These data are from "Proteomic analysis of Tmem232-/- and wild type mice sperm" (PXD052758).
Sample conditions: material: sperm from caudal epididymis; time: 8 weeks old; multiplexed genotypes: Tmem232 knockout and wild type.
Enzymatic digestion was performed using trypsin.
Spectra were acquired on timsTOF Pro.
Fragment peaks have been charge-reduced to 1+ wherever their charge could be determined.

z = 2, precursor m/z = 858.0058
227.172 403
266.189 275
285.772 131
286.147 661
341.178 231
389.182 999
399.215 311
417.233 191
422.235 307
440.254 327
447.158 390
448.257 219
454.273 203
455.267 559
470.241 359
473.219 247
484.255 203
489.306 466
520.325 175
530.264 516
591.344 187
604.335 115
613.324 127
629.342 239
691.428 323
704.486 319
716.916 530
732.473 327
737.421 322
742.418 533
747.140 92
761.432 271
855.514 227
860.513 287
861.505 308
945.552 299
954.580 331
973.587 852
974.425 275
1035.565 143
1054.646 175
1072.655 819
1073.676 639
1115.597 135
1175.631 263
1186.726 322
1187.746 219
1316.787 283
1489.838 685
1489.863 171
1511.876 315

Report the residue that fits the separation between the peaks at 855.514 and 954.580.
The spacing of 99.066 matches valine (V), whose residue mass is 99.068.

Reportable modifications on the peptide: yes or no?
Yes, this peptide has deamidation on N4.

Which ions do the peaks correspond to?
454.273 -> y_4+; 591.344 -> y_5+ +H; 761.432 -> y_7+ +LG; 860.513 -> y_8+ +V; 973.587 -> y_9+ +I; 1072.655 -> y_10+ +V; 1316.787 -> y_12+ +MI; 227.172 -> b_2+ +LL; 530.264 -> b_5+ +GN[+0.9840]M; 742.418 -> b_7+ +IV; 855.514 -> b_8+ +I; 954.580 -> b_9+ +V; 1511.876 -> b_14+; 266.189 -> b_3-H2O+

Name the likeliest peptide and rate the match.
* LLGN[+0.9840]MIVIVLGHHLGK | 0.98

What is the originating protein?
Hemoglobin subunit beta-1 (Hbb-b1, P02088), residues 106 to 121; number of other genes with the same peptide: 3.

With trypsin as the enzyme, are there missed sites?
No missed sites.

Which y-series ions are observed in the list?
y4, y5, y7, y8, y9, y10 and y12.